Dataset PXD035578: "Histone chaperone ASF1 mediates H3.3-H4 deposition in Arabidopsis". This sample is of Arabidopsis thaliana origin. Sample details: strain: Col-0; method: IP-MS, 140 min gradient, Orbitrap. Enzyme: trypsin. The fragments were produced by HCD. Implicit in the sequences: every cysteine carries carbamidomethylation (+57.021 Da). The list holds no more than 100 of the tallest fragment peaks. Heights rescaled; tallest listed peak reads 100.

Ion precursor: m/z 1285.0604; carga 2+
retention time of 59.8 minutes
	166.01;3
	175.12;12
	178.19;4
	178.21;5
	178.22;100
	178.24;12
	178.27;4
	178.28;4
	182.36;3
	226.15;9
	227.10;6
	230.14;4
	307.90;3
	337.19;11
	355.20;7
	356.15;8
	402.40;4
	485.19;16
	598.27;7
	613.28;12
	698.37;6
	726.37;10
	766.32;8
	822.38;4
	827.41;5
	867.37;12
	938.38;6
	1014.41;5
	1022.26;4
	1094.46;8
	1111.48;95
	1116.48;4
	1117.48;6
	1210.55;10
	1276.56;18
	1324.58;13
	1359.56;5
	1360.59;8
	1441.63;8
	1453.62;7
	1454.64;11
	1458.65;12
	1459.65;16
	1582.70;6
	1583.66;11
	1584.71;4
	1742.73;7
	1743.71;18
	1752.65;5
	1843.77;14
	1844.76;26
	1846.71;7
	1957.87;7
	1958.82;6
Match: KPEEEITCEENVPFTCSQTDR
Match probability: 99%
Theoretical neutral mass: 2568.1108 Da
Precursor mass error: -1.8 ppm
Backbone bonds with an ion: 13 of 20
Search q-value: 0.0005
Cleavage: one end was not made by the enzyme
Explained peaks: 1111.48: y9 | 1844.76: y15 iso1 | 1276.56: prec-NH3++ | 1459.65: b12 iso1 | 485.19: int. PEEE | 1843.77: y15 | 1324.58: y11 | 1458.65: b12 | 175.12: y1 | 613.28: b5 | 867.37: y7 | 337.19: b3-H2O | 726.37: b6 | 1210.55: y10 | 226.15: b2 | 1094.46: y9-NH3 | 1441.63: b12-NH3 | 356.15: int. PEE | 766.32: y6 | 1453.62: y12 | 598.27: int. PEEEI | 1742.73: y14 | 355.20: b3 | 698.37: a6 | 1117.48: b9 iso1 | 1582.70: y13 | 227.10: int. PE | 827.41: b7 | 1359.56: b11 | 1116.48: b9